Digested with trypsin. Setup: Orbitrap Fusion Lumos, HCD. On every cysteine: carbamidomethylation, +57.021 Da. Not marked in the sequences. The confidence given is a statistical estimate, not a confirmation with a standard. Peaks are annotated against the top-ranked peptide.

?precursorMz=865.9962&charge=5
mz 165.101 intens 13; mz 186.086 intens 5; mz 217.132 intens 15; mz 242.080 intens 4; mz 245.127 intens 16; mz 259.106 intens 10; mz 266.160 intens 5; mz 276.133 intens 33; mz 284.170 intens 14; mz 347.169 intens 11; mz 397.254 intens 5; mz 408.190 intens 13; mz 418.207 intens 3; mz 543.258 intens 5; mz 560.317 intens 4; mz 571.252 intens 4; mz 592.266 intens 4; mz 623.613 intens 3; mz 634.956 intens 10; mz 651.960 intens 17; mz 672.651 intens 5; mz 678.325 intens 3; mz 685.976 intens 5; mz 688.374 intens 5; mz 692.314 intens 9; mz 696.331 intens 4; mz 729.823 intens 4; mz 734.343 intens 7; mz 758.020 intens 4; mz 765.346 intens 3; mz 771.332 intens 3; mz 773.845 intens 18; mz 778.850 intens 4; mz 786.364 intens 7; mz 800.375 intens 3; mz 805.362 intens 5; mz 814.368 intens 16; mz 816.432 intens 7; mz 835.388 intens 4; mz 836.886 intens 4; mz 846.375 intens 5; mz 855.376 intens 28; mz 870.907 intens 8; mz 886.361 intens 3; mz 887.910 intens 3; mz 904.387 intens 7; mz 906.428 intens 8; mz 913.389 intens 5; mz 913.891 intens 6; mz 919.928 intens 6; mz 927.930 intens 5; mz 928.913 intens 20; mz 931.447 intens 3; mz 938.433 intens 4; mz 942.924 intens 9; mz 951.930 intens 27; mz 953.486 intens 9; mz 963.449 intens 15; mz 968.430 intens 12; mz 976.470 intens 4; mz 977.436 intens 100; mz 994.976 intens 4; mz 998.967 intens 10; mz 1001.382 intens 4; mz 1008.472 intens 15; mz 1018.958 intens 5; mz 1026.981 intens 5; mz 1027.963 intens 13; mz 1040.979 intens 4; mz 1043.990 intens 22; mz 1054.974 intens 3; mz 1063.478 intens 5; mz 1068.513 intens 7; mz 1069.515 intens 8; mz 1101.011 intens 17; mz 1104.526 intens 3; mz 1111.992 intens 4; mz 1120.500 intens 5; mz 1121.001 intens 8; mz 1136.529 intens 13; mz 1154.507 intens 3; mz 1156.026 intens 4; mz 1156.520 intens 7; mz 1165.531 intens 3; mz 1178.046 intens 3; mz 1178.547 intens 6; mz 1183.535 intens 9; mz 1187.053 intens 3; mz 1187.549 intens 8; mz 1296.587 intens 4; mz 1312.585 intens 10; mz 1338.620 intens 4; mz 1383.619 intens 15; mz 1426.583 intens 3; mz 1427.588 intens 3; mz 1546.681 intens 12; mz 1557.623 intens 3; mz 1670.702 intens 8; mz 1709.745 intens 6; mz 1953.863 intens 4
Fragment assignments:
internal AN: 186.086
internal PF-CO: 217.132
internal PF: 245.127
b2-NH3: 259.106
y2-H2O: 266.160
b2: 276.133
y2: 284.170
b3: 347.169
y3: 397.254
internal PFY: 408.190
b4: 418.207
y4: 560.317
internal PFYY: 571.252
b17+++: 634.956
y15+++: 651.960
b18+++: 672.651
b6: 678.325
y5: 688.374
y11++: 692.314
b19+++: 696.331
b13++: 729.823
b20+++: 734.343
b21+++: 758.020
internal PFYYAE: 771.332
y12++: 773.845
b14++: 786.364
y6: 816.432
b15++: 836.886
y13-H2O++: 846.375
y13++: 855.376
y14++: 928.913
b17-H2O++: 942.924
b17++: 951.930
y7: 953.486
y15-H2O++: 968.430
y15++: 977.436
b18++: 1008.472
y16-H2O++: 1018.958
y16++: 1027.963
b19++: 1043.990
y17-NH3++: 1054.974
y17++: 1063.478
y8: 1068.513
y8 M+1: 1069.515
b20++: 1101.011
y18-NH3++: 1111.992
y18++: 1120.500
y18++ M+1: 1121.001
b21++: 1136.529
y19++: 1156.026
y19++ M+1: 1156.520
y9-H2O: 1165.531
b22-H2O++: 1178.046
b22-NH3++: 1178.547
y9: 1183.535
b22++: 1187.053
b22++ M+1: 1187.549
y10: 1312.585
y11: 1383.619
y12: 1546.681
y13: 1709.745
y15: 1953.863
Call: FQAAM(ox)LAADDDRHITTEIANATPFYYAEDDHQQYLHK
How sure: 0.99
Theoretical neutral mass: 4324.9760 Da
Error: -7.2 ppm
Measured neutral mass: 4324.945 Da
Residues whose order the peaks leave open: F1-Q2, M5-L6, A7-H13, T16-E17, H36-K37